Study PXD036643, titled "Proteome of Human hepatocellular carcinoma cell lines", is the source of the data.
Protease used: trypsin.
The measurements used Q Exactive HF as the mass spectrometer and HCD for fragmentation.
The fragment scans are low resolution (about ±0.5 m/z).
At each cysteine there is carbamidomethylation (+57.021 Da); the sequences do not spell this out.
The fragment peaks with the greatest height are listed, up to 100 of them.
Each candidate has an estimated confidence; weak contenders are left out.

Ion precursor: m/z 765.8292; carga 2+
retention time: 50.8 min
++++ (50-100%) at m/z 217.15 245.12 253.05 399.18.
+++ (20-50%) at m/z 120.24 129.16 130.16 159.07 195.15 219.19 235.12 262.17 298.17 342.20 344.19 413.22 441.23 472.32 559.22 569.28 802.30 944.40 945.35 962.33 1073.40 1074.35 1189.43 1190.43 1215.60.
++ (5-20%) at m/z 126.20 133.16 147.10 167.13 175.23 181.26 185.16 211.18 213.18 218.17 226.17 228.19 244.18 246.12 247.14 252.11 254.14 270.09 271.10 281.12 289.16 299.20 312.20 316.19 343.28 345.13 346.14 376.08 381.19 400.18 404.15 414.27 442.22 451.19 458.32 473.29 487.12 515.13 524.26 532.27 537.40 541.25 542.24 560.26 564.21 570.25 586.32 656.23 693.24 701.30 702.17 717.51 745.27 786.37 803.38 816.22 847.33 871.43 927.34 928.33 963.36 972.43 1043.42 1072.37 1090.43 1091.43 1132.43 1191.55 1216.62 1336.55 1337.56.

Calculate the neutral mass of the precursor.
Take the m/z, subtract 1.00728, multiply what remains by 2, and you get 1529.644 Da.

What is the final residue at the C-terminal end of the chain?
Lysine, written K.

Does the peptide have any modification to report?
No modification to report.

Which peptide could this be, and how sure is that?
1. PPFVQCGWCHDK (confidence 0.99)

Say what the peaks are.
147.10 is y(1) +K | 262.17 is y(2) +D | 399.18 is y(3) +H | 559.22 is y(4) +C | 745.27 is y(5) +W | 802.30 is y(6) +G | 962.33 is y(7) +C | 1090.43 is y(8) +Q | 1189.43 is y(9) +V | 1336.55 is y(10) +F | 717.51 is y(11)^2+ +P | 195.15 is b(2) +PP | 342.20 is b(3) +F | 441.23 is b(4) +V | 569.28 is b(5) +Q | 786.37 is b(7) +CG | 972.43 is b(8) +W | 1132.43 is b(9) +C | 245.12 is y(2)-NH3 | 381.19 is y(3)-H2O | 945.35 is y(7)-NH3 | 1072.37 is y(8)-H2O | 1073.40 is y(8)-NH3 | 586.32 is y(9)-H2O^2+ | 167.13 is a(2) | 413.22 is a(4) | 541.25 is a(5) | 944.40 is a(8) or y(7)-H2O | 159.07 is W immonium | 400.18 is y(3) iso1 | 442.22 is b(4) iso1 | 560.26 is y(4) iso1 | 570.25 is b(5) iso1 | 803.38 is y(6) iso1 | 963.36 is y(7) iso1 | 1074.35 is y(8)-NH3 iso1 | 1091.43 is y(8) iso1 | 1190.43 is y(9) iso1 | 1337.56 is y(10) iso1